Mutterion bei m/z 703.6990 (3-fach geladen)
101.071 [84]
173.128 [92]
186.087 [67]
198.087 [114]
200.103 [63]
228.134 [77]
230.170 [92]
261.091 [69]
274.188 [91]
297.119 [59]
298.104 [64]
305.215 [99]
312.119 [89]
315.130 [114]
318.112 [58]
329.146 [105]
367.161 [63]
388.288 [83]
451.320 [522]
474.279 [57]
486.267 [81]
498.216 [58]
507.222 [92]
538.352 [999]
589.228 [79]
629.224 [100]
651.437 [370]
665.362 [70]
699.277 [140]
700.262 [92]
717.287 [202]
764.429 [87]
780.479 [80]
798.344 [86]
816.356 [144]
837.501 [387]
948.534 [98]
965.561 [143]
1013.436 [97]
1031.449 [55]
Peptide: QAEMEGAVQSIQGELSK[TMTpro]
Conf.: 99%
Elemental formula: C82[13C]7H150N22[15N]2O32S
Monoisotopic mass: 2108.0744 Da
Explained intensity: 82%
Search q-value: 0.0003
Precursor neutral mass: 2108.075 Da
Fragment assignments:
101.071: a(1)
186.087: internal QG
200.103: b(2)
228.134: internal VQ
261.091: internal EM
297.119: internal QGE-H2O
305.215: intact tag
312.119: b(3)-NH3
315.130: internal QGE
318.112: internal MEG
329.146: b(3)
451.320: y(1)
474.279: y(6)-H2O²⁺
538.352: y(2)
589.228: b(5)
629.224: b(6)-NH3
651.437: y(3)
699.277: b(7)-H2O
700.262: b(7)-NH3
717.287: b(7)
780.479: y(4)
798.344: b(8)-H2O
816.356: b(8)
837.501: y(5)
948.534: y(6)-NH3
965.561: y(6)
1013.436: b(10)-H2O
1031.449: b(10)

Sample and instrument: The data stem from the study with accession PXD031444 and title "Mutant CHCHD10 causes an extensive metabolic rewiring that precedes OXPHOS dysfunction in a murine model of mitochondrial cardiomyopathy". Taxon: Mus musculus. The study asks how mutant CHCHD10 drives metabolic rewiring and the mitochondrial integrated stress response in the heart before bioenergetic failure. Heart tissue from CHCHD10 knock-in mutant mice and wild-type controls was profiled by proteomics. Experimental condition: material: heart. The protease used was trypsin. Data were collected with HCD fragmentation on Orbitrap Fusion Lumos.